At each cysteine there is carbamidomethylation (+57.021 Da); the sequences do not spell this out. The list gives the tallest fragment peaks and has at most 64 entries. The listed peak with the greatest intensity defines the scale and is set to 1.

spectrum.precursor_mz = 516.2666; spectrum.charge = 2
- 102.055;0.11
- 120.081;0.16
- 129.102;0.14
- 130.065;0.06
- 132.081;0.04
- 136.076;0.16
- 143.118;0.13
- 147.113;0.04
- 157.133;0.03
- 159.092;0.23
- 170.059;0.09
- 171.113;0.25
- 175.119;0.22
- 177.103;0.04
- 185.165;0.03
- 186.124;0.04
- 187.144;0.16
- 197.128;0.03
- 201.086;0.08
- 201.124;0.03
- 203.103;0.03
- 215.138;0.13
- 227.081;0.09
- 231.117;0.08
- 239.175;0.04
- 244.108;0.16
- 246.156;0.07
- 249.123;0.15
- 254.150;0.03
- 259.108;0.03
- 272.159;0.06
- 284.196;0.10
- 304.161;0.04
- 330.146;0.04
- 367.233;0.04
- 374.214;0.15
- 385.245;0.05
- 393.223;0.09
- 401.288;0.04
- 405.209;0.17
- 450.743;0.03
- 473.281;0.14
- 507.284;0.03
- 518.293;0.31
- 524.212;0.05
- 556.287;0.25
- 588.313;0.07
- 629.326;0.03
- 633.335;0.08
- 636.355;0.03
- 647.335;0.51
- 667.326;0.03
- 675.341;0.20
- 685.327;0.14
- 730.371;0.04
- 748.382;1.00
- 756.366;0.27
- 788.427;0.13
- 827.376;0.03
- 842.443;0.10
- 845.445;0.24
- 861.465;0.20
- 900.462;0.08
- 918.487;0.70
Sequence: WGLSDVGAAR
Chance of being right: 0.99
Mods: none
Elemental formula: C45H70N14O14
Theoretical neutral mass: 1030.5196 Da
Precursor error: -0.9 ppm
Share of listed intensity explained: 19%
Neutral mass: 1030.519 Da
Marked peaks:
159.092 → imm W
175.119 → y1+
244.108 → b2+
246.156 → y2+
374.214 → y4+
473.281 → y5+
588.313 → y6+
675.341 → y7+
788.427 → y8+
845.445 → y9+
Likely co-fragmented peptide: LGLTELTER, charge 2, m/z 516.29; its peaks: b2+ 171.113, b3+ 284.196, y2+ 304.161, b4+ 385.245, y3+ 405.209, y4+ 518.293, y5+ 647.335, y6+ 748.382, y7+ 861.465, y8+ 918.487

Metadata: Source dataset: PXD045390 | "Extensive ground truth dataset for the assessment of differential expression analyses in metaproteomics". Digest: trypsin. Acquired on Orbitrap Exploris 480 with HCD.